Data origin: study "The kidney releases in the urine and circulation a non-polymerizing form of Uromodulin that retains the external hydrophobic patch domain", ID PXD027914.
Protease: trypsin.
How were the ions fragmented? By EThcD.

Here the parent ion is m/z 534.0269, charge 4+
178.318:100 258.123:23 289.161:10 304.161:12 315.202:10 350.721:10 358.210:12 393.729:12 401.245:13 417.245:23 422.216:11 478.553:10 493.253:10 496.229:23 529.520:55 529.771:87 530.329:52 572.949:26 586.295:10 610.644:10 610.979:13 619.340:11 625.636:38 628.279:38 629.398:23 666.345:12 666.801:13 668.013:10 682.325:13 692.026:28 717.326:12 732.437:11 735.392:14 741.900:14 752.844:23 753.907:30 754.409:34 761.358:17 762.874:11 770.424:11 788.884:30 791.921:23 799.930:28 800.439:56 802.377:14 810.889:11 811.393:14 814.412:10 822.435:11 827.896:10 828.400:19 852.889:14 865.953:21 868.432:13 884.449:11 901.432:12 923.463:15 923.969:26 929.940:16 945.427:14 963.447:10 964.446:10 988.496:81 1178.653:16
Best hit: DRDSHFIFGDAATAVIIER - 0.45; else DRDSHFIFGDAATAVILER - 0.45
I/L variants: identical fragment masses.
Fragment matches for the first candidate:
529.771	precursor-NH3(4+)
988.496	c18(2+)
529.520	precursor-H2O(4+)
530.329	y4
628.279	c5
754.409	z14(2+) isotope
753.907	z14(2+)
572.949	b16(3+)
923.969	c17(2+)
496.229	int RDSH
417.245	y3
752.844	b14(2+)
629.398	y5
865.953	z16(2+)
761.358	c14(2+)
923.463	z17(2+)
811.393	c15(2+) isotope
802.377	b15(2+)
610.979	b17(3+) isotope
401.245	y7(2+)
666.801	b12(2+)
304.161	y2
717.326	b13(2+)
810.889	c15(2+)
822.435	z15(2+)
315.202	y5(2+)
478.553	b13(3+)
289.161	c2
350.721	y6(2+)
610.644	b17(3+)
668.013	z18(3+)